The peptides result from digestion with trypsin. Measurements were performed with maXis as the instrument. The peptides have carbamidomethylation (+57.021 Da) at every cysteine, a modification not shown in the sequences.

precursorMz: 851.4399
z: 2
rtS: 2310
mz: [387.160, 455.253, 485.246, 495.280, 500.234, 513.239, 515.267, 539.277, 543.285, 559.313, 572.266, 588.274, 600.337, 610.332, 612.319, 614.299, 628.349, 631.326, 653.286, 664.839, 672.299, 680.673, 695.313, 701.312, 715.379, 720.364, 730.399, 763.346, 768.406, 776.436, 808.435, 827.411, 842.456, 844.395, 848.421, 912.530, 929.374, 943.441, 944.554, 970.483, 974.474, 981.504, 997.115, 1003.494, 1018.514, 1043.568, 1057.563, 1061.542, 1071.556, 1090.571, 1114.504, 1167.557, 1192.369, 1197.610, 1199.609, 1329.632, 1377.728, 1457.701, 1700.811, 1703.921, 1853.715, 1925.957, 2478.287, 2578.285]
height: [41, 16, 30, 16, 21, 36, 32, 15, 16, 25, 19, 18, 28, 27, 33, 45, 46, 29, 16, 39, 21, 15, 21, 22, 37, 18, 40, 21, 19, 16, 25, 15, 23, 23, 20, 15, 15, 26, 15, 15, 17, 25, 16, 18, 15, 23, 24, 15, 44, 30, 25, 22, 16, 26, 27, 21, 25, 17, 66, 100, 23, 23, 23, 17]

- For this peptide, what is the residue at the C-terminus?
  Leucine or isoleucine, i.e. L/I.

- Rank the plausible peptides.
  WVQTLSEQVQEELL - 0.99

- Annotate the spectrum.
  y5 at 631.326 | y6 at 730.399 | b4 at 515.267 | b5 at 628.349 | b6 at 715.379 | b9 at 1071.556 | b10 at 1199.609 | b12 at 1457.701 | y5-NH3 at 614.299 | y8-NH3 at 970.483 | b5-H2O at 610.332 | int. QEEL at 500.234

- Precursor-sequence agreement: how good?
  Calc. m/z 851.4383, error +1.8 ppm.

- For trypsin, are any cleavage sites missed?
  Zero missed sites.

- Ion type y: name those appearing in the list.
  y5 and y6.

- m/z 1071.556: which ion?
  Ion b9 is the peak at m/z 1071.556: the first 9 residues (WVQTLSEQV), charge 1+.